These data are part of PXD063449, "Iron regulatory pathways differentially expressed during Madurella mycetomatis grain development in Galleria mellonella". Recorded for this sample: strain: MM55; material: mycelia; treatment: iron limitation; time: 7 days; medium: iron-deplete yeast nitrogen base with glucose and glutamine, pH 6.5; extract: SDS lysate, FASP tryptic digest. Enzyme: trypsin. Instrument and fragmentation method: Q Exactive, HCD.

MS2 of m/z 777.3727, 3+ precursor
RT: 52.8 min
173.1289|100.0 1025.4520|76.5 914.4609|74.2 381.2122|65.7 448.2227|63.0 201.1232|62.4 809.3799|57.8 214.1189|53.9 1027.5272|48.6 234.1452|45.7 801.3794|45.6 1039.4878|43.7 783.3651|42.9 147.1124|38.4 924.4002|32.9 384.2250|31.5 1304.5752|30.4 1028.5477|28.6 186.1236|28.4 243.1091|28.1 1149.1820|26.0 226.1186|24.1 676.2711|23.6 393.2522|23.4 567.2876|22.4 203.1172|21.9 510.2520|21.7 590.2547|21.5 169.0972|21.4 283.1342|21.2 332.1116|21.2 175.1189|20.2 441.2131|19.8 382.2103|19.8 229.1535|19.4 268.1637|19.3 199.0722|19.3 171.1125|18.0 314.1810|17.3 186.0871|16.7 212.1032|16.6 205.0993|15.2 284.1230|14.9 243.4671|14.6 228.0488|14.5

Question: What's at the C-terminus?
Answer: K, that is, lysine.

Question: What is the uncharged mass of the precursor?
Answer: 2329.096 Da = 3 × (m/z − 1.00728).

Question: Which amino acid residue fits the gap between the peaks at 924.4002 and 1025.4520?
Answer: They sit 101.0518 apart, and that matches threonine (T) (residue mass 101.0477).

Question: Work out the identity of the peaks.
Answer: 147.1124 y1 +K; 234.1452 y2 +S; 381.2122 y3 +F; 510.2520 y4 +E; 809.3799 y7 +NNA; 924.4002 y8 +D; 1025.4520 y9 +T; 186.0871 b2 +AN; 243.1091 b3 +G; 801.3794 b8; 914.4609 b9 +I; 1027.5272 b10 +L; 567.2876 b6-H2O; 783.3651 b8-H2O; 173.1289 SI-CO internal; 201.1232 SI internal

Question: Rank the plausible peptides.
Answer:
- ANGVKDESILFMTDNNAEFSK | almost certain

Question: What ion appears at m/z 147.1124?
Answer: At m/z 147.1124: y1, corresponding to the last residue (K), charge 1+.

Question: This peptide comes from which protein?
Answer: Thioredoxin peroxidase (MMYC01_203964, A0A175W6X0), residues 100 to 120.

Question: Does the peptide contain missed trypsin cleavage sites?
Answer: The number of missed sites is 1: after K5.